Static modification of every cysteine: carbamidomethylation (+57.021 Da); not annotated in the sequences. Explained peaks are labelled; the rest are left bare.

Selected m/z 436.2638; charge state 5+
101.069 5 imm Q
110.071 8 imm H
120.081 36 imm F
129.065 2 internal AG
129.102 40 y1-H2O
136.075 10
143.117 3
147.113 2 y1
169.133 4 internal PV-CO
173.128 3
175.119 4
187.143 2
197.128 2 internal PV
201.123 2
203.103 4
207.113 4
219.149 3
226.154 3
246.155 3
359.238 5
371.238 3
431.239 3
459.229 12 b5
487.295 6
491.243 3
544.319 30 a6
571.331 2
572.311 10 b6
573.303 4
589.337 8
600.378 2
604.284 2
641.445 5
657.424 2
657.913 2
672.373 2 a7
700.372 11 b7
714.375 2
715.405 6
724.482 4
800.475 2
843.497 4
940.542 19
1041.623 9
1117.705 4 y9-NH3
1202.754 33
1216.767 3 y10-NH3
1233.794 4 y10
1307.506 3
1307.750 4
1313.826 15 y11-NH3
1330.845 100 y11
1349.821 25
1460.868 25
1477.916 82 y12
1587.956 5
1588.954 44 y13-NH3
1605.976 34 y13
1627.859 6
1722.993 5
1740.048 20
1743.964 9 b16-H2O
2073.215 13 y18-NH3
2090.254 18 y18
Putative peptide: SSRAGLQFPVGRVHRLLRK [fairly high]
Modifications: none
Formula: C96H165N35O23
Mass error: +0.4 ppm
Matched intensity: 65%
Neutral mass: 2176.283 Da

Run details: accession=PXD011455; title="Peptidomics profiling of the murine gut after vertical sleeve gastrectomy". Sample from Mus musculus. Peptides analyzed as is, no protease digest. Instrument for these spectra: Q Exactive.